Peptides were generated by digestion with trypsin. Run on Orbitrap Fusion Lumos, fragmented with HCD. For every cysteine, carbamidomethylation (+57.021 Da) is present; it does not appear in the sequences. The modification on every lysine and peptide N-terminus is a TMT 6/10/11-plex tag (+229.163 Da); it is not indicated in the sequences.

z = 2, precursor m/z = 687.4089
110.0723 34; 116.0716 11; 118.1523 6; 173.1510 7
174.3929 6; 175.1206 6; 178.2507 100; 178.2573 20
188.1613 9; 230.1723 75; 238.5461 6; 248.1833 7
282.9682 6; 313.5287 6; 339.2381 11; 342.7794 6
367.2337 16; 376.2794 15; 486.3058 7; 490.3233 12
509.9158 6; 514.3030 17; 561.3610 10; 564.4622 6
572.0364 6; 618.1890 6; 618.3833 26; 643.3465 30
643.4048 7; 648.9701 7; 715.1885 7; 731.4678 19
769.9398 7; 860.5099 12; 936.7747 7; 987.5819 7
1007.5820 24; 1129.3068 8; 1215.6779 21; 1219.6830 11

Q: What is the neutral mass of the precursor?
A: It is 1372.803 Da, since (m/z − 1.00728) × 2 gives that value.

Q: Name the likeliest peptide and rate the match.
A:
- HFEIGAGGK 99%

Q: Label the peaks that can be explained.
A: 376.2794 y1, 490.3233 y3, 561.3610 y4, 618.3833 y5, 731.4678 y6, 860.5099 y7, 1007.5820 y8, 367.2337 b1, 514.3030 b2, 643.3465 b3, 339.2381 a1, 486.3058 a2, 110.0723 imm(H), 230.1723 intact tag

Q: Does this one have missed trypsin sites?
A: There are none.

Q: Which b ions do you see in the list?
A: b1, b2 and b3.

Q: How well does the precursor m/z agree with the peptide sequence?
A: Theory gives m/z 687.4007; the error is then +11.9 ppm.

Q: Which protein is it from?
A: Nitroreductase (Dhaf_2131, B8FS29), residues 215 to 223.